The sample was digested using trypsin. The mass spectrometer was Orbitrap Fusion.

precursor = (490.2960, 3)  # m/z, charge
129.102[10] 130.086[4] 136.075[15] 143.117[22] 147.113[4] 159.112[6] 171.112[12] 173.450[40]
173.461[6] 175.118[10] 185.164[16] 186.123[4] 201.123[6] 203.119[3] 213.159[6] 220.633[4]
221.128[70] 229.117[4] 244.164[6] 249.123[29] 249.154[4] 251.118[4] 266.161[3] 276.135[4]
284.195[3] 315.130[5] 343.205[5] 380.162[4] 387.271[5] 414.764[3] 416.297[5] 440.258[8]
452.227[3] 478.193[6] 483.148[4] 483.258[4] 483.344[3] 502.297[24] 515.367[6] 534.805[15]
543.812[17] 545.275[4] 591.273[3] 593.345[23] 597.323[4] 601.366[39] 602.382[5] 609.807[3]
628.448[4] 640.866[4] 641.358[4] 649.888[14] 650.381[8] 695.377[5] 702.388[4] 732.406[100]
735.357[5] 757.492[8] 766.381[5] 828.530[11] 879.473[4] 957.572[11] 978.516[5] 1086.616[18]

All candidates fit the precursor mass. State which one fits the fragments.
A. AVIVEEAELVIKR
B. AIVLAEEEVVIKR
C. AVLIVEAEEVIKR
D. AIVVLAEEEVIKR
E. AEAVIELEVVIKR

AVIVEEAELVIKR (A). Series b and y, matched ions: 15 for A, 5 for B, 7 for C, 7 for D and 3 for E.

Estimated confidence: confident
Peak annotations: 143.117 a2; 171.112 b2; 175.118 y1; 284.195 b3; 414.764 y7^2+; 416.297 y3; 515.367 y4; 534.805 y9-H2O^2+; 543.812 y9^2+; 593.345 y10^2+; 628.448 y5; 641.358 b6; 649.888 y11^2+; 757.492 y6; 828.530 y7; 957.572 y8; 1086.616 y9
Likely also present: TFMVDVIR/2 at m/z 490.76, with 249.123 b2; 380.162 b3; 387.271 y3; 502.297 y4; 601.366 y5; 732.406 y6; 879.473 y7